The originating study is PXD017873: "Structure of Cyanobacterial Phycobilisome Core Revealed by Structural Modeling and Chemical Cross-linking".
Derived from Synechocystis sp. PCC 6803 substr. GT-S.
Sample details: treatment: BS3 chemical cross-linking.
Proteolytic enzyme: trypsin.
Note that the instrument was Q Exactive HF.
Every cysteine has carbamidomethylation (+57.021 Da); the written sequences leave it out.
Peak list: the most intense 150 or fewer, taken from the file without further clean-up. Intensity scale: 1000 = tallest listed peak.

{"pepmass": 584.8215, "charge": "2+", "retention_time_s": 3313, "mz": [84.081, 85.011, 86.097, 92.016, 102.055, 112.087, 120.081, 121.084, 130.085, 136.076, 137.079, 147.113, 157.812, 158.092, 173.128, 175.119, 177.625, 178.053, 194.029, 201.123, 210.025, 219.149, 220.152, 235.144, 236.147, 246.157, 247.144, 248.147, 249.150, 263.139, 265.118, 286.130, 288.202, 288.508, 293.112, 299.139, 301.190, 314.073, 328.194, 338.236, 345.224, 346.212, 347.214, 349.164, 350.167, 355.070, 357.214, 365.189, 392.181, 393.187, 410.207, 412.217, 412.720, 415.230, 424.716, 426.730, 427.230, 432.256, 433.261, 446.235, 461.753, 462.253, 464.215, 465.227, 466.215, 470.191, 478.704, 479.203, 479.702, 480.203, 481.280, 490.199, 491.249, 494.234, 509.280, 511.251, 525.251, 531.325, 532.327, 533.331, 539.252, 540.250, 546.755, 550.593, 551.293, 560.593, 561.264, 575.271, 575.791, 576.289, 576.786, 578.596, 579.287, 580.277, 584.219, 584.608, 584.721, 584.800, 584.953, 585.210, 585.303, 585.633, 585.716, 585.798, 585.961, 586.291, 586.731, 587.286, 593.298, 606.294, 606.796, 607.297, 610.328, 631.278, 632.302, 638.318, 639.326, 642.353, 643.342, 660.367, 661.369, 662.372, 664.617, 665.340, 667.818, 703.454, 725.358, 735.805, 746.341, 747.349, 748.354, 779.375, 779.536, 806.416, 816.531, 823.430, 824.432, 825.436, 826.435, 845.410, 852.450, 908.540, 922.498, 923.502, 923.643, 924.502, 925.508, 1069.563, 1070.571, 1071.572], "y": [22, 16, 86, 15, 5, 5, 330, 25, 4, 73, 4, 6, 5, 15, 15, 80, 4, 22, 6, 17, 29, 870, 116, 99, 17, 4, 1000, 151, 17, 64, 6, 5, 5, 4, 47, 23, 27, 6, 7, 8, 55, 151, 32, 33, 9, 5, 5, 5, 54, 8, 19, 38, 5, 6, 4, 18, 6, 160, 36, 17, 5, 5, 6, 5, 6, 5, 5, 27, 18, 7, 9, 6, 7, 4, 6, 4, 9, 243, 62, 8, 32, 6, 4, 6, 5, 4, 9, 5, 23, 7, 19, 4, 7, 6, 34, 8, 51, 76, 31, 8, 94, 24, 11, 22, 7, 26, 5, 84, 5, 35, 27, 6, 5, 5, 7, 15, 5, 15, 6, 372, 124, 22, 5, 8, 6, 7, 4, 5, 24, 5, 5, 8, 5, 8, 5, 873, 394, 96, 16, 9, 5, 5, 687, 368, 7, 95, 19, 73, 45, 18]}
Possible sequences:
* VFVYEVSGLR: very strong, 99%
Mods: none; Intensity explained: 85%; Bonds covered: 9 of 9; Source protein: Phycobilisome 8.9 kDa linker polypeptide, phycocyanin-associated, rod (cpcD, P73202); Organism: Synechocystis sp.; Observed mass: 1167.628 Da; Residues the ladder does not order: none
Assigned peaks: 247.144 (b2+), 823.430 (y7+), 219.149 (a2+), 922.498 (y8+), 824.432 (y7+ isotope), 660.367 (y6+), 923.502 (y8+ isotope), 120.081 (immonium F), 531.325 (y5+), 432.256 (y4+), 248.147 (b2+ isotope), 346.212 (b3+), 661.369 (y6+ isotope), 220.152 (a2+ isotope), 235.144 (internal VY-CO), 825.436 (y7+ 2nd isotope), 924.502 (y8+ 2nd isotope), 86.097 (immonium L/I), 175.119 (y1+), 1069.563 (y9+), 136.076 (immonium Y), 263.139 (internal VY), 532.327 (y5+ isotope), 345.224 (y3+), 392.181 (internal VYE), 293.112 (internal YE), 1070.571 (y9+ isotope), 412.217 (y7++), 433.261 (y4+ isotope), 539.252 (internal FVYE), 347.214 (b3+ isotope), 121.084 (immonium F isotope), 662.372 (y6+ 2nd isotope), 925.508 (y8+ 3rd isotope), 410.207 (internal FVY), 1071.572 (y9+ 2nd isotope), 236.147 (internal VY-CO isotope), 249.150 (b2+ 2nd isotope), 826.435 (y7+ 3rd isotope), 642.353 (y6-H2O+), 158.092 (y1-NH3+), 638.318 (b5+), 481.280 (a4+), 393.187 (internal VYE isotope), 533.331 (y5+ 2nd isotope), 328.194 (y3-NH3+), 491.249 (internal VYEV), 415.230 (y4-NH3+), 540.250 (internal FVYE isotope), 509.280 (b4+), 643.342 (y6-NH3+), 265.118 (internal YE-CO), 288.202 (y2+), 461.753 (y8++), 102.055 (immonium E), 462.253 (y8++ isotope), 639.326 (b5+ isotope), 357.214 (internal VSGL), 112.087 (immonium R-NH3), 412.720 (y7++ isotope), 137.079 (immonium Y isotope)